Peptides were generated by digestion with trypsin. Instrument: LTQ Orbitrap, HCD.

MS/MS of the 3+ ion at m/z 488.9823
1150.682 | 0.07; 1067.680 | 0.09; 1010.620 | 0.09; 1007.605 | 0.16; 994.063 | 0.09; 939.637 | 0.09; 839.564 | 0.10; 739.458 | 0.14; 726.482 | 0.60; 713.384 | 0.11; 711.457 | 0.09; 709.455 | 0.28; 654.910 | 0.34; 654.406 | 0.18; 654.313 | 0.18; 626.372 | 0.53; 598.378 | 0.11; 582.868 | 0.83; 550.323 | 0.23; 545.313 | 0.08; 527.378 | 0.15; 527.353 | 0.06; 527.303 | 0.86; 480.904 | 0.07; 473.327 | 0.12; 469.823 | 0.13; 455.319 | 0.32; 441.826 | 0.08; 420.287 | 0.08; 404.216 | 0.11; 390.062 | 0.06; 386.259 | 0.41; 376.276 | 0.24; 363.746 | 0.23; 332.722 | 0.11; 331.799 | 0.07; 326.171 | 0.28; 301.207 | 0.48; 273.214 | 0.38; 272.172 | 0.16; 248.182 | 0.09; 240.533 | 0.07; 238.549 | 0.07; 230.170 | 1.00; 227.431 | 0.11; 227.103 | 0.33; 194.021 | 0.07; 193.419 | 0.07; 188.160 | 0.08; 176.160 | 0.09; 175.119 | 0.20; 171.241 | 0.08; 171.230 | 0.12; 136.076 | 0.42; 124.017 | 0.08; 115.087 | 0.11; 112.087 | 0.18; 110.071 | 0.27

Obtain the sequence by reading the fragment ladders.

The precursor is at m/z 488.9823, its charge is 3+, and its neutral mass is 1463.925 Da.

y ladder (C-terminus first), start = water + proton (19.018):
y1 175.119: +156.101 = R
y2 272.172: +97.053 = P
y4 726.482: +454.310 = a gap that may be K(+229.16) + P (this step gives no order)
y5 839.564: +113.082 = L/I
y7 1067.680: +228.116 = a gap that may be D + L/I, or E + V (this step gives no order)
Step from the last y ion to MH+: 397.25 = a gap that may be A + P, after taking off the terminal +229.16 (this step gives no order)

b-ion series, N-terminus onward, starting at 1.007 (a proton):
b1 301.207: +300.200 = A with the terminal +229.16
b3 527.303: +226.096 = a gap that may be E + P (this step gives no order)
b4 626.372: +99.069 = V
b5 739.458: +113.086 = L/I

Joining the ladders at b 301.207 and y 1067.680: 97.05 = P
Joining the ladders at b 527.303 and y 1067.680: 129.04 = E

Combined: [TMT6plex]-APEVL{454.310}PR. These steps give only the mass of each gap. L stands for leucine or isoleucine, which have the same mass.

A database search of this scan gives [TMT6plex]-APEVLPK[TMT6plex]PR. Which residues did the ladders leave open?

454.310 Da is PK[TMT6plex], whose residues add up to 454.311.
Its calculated mass is 1463.923 Da, and the precursor gives 1463.925.

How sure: 0.99
What each peak is: y1 175.119, y2 272.172, y4 726.482, y4++ 363.746, y5 839.564, y5++ 420.287, y6++ 469.823, y7 1067.680, y8++ 582.868, b1 301.207, b3 527.303, b4 626.372, b5 739.458, y4-NH3 709.455, a1 273.214, a4 598.378, a5 711.457, internal PE 227.103, internal PEV 326.171, internal PK[TMT6plex] 455.319, R-NH3 immonium 112.087, intact tag 230.170